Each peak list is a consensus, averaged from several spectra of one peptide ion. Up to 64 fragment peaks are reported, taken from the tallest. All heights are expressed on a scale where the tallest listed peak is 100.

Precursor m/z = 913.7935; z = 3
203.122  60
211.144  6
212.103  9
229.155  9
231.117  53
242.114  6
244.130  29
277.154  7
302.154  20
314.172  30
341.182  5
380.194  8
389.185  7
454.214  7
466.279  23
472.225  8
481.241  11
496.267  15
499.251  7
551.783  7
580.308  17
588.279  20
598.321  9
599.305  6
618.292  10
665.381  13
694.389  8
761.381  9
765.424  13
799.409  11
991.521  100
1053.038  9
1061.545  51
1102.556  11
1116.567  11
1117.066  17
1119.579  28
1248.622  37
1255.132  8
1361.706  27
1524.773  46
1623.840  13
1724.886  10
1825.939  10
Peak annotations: y3 = 466.279, y5 = 694.389, y6 = 765.424, y8 = 991.521, y8^2 = 496.267, y9 = 1119.579, y10 = 1248.622, y11 = 1361.706, y12 = 1524.773, y13 = 1623.840, y14 = 1724.886, y15 = 1825.939, y18^2 = 1061.545, y22^2 = 1255.132, b2 = 231.117, b3 = 302.154, b4 = 389.185, b6 = 618.292, y9-NH3 = 1102.556, y9-NH3^2 = 551.783, y18-NH3^2 = 1053.038, y19-NH3^2 = 1117.066, b5-H2O = 472.225, a2 = 203.122, internal YL = 277.154, internal EAI = 314.172, internal PAQTT = 499.251, internal PAQTTV = 598.321
Candidates, best first:
1. VMASTQPAQTTVYLEQPEAIDYKR: 99%
Monoisotopic mass: 2738.3585 Da; Matched intensity: 78%; Order not fixed by the main ion series: V1-M2, T5-Q6, P7-Q9, P17-E18, I20-D21, Y22-R24

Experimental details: The analysed material came from Escherichia coli. Fragmentation technique: HCD.